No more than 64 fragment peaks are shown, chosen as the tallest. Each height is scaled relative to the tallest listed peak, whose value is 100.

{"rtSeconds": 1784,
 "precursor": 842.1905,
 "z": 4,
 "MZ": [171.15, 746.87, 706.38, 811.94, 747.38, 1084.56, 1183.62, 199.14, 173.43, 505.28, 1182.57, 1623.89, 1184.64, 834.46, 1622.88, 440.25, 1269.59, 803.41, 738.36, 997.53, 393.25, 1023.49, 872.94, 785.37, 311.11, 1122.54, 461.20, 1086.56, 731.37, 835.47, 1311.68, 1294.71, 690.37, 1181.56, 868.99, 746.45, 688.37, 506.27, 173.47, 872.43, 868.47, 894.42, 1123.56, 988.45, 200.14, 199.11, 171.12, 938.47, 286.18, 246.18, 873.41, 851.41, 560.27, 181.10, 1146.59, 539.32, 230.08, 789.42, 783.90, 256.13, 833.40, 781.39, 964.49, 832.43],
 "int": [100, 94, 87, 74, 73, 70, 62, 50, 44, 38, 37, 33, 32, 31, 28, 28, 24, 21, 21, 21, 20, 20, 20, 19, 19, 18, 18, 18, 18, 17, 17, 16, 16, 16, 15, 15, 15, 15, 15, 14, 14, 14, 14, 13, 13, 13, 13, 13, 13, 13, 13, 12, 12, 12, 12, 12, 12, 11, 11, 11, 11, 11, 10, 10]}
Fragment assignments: a2+ = 171.15, y6+ = 706.38, y14++ = 811.94, y9+ = 1084.56, y10+ = 1183.62, b2+ = 199.14, y14+ isotope = 1623.89, y7+ = 834.46, y14+ = 1622.88, int PTLQ = 440.25, y8+ = 997.53, y3+ = 393.25, b15++ isotope = 872.94, int PTDF = 461.20, y11+ = 1311.68, y6-H2O+ = 688.37, b15++ = 872.43, y15++ = 868.47, b3+ = 286.18, y2+ = 246.18, int PTDFV = 560.27, int PTLQV = 539.32
Putative peptide: VVSAKDSNKYEVYM[Oxidation]LPTLQVSYKPTDFVK
ID confidence: strong, 90%
Modified residues: oxidation on M14
Calculated monoisotopic mass: 3364.7265 Da
Error: +1.9 ppm
Matched intensity: 47%
Bond coverage: 12 of 28
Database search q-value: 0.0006
Source protein: Major outer membrane protein (HMPREF0397_1003, D5RCR8)
Position in protein: 303-331
Organism: Fusobacterium nucleatum
Neutral mass: 3364.733 Da

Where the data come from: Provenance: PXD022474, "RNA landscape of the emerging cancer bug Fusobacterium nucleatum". Species: Fusobacterium nucleatum subsp. nucleatum ATCC 23726. Recorded for this sample: strain: ATCC 23726. Digested with trypsin. Instrument: Orbitrap Fusion, HCD.